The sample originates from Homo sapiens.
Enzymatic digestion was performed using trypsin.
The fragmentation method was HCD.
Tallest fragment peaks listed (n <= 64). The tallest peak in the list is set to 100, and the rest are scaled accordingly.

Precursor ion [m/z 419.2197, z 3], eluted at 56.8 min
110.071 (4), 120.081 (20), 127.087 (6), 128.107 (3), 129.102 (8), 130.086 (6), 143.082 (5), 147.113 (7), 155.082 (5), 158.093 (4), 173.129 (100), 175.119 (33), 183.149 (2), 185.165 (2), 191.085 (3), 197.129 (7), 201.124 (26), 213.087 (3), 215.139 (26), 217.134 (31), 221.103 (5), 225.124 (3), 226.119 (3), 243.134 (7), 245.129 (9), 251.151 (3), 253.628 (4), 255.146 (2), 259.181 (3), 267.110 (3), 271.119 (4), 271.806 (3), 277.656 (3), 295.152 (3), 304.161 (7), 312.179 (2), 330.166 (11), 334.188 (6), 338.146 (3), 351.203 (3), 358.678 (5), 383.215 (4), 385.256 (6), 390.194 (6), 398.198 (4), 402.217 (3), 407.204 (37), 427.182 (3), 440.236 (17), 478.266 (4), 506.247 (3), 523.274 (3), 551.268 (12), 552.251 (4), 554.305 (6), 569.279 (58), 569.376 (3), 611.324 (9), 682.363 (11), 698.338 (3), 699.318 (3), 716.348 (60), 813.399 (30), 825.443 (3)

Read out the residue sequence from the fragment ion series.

In neutral form, the 3+ precursor at m/z 419.2197 has a mass of 1254.637 Da.

For the y series, read from the C-terminus and start from water plus a proton (19.018):
y1 175.119: +156.101 = R
y2 312.179: +137.060 = H
y3 383.215: +71.036 = A
y4 440.236: +57.021 = G
y5 569.279: +129.043 = tentatively E
y6 716.348: +147.069 = F
y7 813.399: +97.051 = P
Delta mass, final y ion to intact peptide (MH+): 442.25 = an unread stretch

In the b series, reading runs from the N-terminus and begins at a proton (1.007):
b2 201.124: +200.117 = tentatively L/I + S, or T + V, order unknown
b3 330.166: +129.042 = E

Between the cleavages of b 330.166 and y 813.399, by the precursor mass: 113.09 = L/I

What the steps support is [200.117]ELPF[129.043]GAHR; they leave the rest open. L = Leu or Ile.

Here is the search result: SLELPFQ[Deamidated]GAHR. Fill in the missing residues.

SL accounts for the 200.117 gap (calc. 200.116).
Q[Deamidated] accounts for the 129.043 gap (calc. 129.043).
The whole peptide comes to 1254.636 Da, against 1254.637 measured.

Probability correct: 99%
Peak labels: 110.071 immonium H | 120.081 immonium F | 158.093 y1-NH3 | 173.129 a2 | 175.119 y1 | 201.124 b2 | 215.139 internal LE-CO | 217.134 internal PF-CO | 225.124 internal LE-H2O | 243.134 internal LE | 245.129 internal PF | 295.152 y2-NH3 | 312.179 y2 | 330.166 b3 | 358.678 y6++ | 383.215 y3 | 407.204 y7++ | 440.236 y4 | 552.251 y5-NH3 | 569.279 y5 | 699.318 y6-NH3 | 716.348 y6 | 813.399 y7